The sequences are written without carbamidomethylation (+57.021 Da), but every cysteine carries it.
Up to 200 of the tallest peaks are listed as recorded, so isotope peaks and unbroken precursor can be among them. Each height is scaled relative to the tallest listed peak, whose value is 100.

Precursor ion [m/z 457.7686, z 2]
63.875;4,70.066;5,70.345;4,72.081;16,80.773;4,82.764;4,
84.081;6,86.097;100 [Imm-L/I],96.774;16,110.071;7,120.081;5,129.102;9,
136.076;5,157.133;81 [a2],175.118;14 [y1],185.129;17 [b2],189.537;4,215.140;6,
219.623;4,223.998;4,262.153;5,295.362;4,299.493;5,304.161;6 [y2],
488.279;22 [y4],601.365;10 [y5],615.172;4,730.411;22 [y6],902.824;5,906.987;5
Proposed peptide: AIEIALER
Chance of being right: 99%
Elemental formula: C40H71N11O13; Monoisotopic mass: 913.5233 Da; Precursor error: -0.7 ppm; Explained intensity: 68%; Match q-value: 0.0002; Protein match: Spermidine/spermine N(1)-acetyltransferase (paiA, P21340); Residues: 115-122; Species: Bacillus subtilis; Precursor neutral mass: 913.523 Da; Residues the ladder does not order: A1-I2, A5-L6

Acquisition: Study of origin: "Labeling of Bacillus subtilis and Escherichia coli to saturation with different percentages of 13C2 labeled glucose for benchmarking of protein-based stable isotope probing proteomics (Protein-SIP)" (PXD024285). Species in the dataset: Escherichia coli and Bacillus subtilis subsp. subtilis 6051-HGW. Experimental condition: strain: ATCC 6051; material: cells; medium: Bacillus minimal medium with glucose; treatment: glucose-2-13C labeling; dose: 0% 13C2 glucose (natural abundance). The protease here was trypsin. Spectra were acquired by HCD fragmentation; the instrument was Q Exactive Plus.